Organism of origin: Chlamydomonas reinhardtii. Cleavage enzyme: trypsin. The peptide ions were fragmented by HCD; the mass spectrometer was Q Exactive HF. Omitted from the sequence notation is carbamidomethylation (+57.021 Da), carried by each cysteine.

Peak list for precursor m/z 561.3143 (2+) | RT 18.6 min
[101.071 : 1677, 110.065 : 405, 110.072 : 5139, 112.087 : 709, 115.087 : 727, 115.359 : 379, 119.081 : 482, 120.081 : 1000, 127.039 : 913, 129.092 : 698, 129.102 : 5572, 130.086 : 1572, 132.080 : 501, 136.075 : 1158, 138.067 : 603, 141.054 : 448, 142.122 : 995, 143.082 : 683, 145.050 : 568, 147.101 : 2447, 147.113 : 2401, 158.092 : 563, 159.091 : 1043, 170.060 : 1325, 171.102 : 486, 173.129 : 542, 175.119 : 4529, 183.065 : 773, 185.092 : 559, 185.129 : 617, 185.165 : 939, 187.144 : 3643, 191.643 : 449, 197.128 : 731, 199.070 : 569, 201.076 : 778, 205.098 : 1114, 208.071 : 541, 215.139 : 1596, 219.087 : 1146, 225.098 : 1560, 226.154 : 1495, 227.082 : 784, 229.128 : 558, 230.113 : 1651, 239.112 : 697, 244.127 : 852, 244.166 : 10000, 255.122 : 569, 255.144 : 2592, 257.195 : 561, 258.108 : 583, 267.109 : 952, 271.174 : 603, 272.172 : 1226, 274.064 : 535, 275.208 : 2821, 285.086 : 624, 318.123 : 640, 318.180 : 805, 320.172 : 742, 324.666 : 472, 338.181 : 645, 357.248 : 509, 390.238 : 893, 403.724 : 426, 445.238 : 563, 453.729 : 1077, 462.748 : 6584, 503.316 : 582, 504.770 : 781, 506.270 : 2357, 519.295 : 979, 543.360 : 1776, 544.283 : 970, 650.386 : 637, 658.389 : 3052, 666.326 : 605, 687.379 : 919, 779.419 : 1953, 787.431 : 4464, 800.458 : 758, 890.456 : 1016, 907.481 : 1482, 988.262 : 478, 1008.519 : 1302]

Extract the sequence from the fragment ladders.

The precursor appears at m/z 561.3143 with charge 2+; its neutral mass is 1120.614 Da.

y series, reading in from the C-terminus, initial value water plus a proton (19.018):
y1 147.113: +128.095 = K
y2 275.208: +128.095 = K
y3 390.238: +115.030 = D
y4 503.316: +113.078 = L/I
y5 650.386: +147.070 = F
y6 779.419: +129.033 = E
y7 907.481: +128.062 = Q
y8 1008.519: +101.038 = T
End of the y ladder to MH+: 113.10 = L/I

matched_peptide = ITQEFLDKK; calculated_mass = 1120.613 Da. Note that the steps do not separate L from I.

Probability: 99%
Interpreted peaks: imm Q (101.071) | imm F (120.081) | y1-H2O (129.102) | y1-NH3 (130.086) | y1 (147.113) | a2 (187.144) | b2-H2O (197.128) | b2 (215.139) | y2-H2O (257.195) | y2 (275.208) | y3 (390.238) | y7-H2O²⁺ (445.238) | y4 (503.316) | y8²⁺ (504.770) | y5 (650.386) | y6 (779.419) | y7-NH3 (890.456) | y7 (907.481) | y8 (1008.519)